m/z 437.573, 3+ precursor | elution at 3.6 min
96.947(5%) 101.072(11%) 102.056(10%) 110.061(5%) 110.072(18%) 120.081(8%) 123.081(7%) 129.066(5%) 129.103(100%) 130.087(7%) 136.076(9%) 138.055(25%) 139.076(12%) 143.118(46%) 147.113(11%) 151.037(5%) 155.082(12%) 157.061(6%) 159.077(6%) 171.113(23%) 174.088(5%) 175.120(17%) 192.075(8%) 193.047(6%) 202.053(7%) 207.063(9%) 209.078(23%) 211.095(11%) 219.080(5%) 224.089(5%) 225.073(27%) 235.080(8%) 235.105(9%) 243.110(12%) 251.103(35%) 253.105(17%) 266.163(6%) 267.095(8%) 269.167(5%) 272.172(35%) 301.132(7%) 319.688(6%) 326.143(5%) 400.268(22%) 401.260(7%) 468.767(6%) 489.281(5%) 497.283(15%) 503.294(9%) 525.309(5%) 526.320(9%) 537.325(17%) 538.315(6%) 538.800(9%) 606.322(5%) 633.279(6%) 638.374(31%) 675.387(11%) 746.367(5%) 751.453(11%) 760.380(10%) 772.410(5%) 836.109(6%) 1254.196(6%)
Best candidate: VAM[Oxidation]GGQITHKPR
Estimated confidence: 99%
Lower-ranked matches: none found
PTMs: oxidation on M3 | Share of listed intensity explained: 34% | Bond coverage: 10 of 11 | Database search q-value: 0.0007 | Measured neutral mass: 1309.697 Da | Cleavage: one end was not made by the enzyme
What each peak is:
101.072 → Q immonium
110.072 → H immonium
143.118 → a2
171.113 → b2
175.120 → y1
243.110 → int GGQ
269.167 → y4 2+
272.172 → y2
319.688 → y5 2+
400.268 → y3
468.767 → y8 2+
497.283 → y9 2+
537.325 → y4
606.322 → y11 2+
638.374 → y5
751.453 → y6

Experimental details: Sampled organism(s): Nitrospira moscoviensis. Recorded for this sample: strain: M-1; genome: NZ_CP011801.1; material: cells; medium: NOB mineral salts medium with nitrite; setting: membrane bioreactor, steady state; extract: membrane protein fraction (DDM solubilised). Digestion enzyme: trypsin. Run on Q Exactive.